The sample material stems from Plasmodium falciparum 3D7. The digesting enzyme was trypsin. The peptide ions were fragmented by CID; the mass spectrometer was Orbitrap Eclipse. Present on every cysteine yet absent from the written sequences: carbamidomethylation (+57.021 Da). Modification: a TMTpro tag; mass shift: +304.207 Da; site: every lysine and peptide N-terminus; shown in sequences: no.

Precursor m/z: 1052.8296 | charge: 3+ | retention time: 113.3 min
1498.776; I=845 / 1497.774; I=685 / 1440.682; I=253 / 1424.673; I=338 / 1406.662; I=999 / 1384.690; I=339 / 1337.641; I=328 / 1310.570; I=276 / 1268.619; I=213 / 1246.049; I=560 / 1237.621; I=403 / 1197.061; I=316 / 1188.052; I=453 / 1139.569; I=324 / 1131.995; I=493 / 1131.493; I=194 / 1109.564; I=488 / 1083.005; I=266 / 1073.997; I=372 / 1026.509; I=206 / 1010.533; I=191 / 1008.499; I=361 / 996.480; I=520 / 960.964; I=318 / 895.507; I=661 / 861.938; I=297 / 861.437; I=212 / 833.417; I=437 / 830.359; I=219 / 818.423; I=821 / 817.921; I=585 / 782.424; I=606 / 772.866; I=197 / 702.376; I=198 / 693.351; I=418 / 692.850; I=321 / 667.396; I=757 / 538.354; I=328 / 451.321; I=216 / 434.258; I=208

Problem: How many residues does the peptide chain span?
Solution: It contains 21 residues.

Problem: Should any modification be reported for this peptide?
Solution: Yes, the following: phosphorylation on S13.

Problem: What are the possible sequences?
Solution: {"EGPNMYIQFLHSS[Phospho]EEDIDESK": "very high"}

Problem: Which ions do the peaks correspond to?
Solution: y1 at 451.321, y2 at 538.354, y3 at 667.396, y4 at 782.424, y5 at 895.507, y6 at 1010.533, y7 at 1139.569, y8 at 1268.619, y11^2 at 830.359, b1 at 434.258, b4 at 702.376, b5 at 833.417, b6 at 996.480, b7 at 1109.564, b8 at 1237.621, b9 at 1384.690, b10 at 1497.774, b11^2 at 817.921, b12^2 at 861.437, b16^2 at 1131.493, y9-H3PO4 at 1337.641, y10-H3PO4 at 1424.673, b11^2 M+1 at 818.423, b12^2 M+1 at 861.938, b16^2 M+1 at 1131.995, b10 M+1 at 1498.776

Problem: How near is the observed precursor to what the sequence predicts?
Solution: Calculated m/z 1052.8291 implies an error of +0.4 ppm.